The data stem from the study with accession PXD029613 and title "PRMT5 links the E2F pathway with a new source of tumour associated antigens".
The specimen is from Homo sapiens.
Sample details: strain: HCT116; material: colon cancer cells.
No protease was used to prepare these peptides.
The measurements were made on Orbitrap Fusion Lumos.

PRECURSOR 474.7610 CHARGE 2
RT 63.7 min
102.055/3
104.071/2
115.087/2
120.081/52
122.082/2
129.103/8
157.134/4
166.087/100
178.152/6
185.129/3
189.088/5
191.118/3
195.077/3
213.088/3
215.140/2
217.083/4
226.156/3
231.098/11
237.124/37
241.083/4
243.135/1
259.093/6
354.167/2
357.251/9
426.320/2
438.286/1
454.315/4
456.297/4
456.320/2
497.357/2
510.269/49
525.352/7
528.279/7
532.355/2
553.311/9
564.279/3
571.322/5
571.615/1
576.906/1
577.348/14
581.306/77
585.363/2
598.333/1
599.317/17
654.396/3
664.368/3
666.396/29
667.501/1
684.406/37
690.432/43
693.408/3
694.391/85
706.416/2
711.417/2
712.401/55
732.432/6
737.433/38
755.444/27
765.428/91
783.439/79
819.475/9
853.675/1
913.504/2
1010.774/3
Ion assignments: 166.087 y1+; 237.124 y2+; 577.348 y5+; 690.432 y6+; 819.475 y7+; 259.093 b2+; 528.279 b4+; 599.317 b5+; 712.401 b6+; 783.439 b7+; 241.083 b2-H2O+; 354.167 b3-H2O+; 510.269 b4-H2O+; 581.306 b5-H2O+; 694.391 b6-H2O+; 765.428 b7-H2O+; 102.055 a1+; 231.098 a2+; 571.322 a5+; 684.406 a6+; 755.444 a7+; 157.134 int(AL-CO); 185.129 int(AL); 215.140 int(EL-CO); 243.135 int(EL); 454.315 int(LRAL); 120.081 immonium F
Assignment: EELRALAF
Posterior probability: 0.99
Modified residues: none | Intensity explained: 82% | Backbone bonds with an ion: 7 of 7 | Protein: Protein furry homolog-like (FRYL, O94915) | Protein's organism: Homo sapiens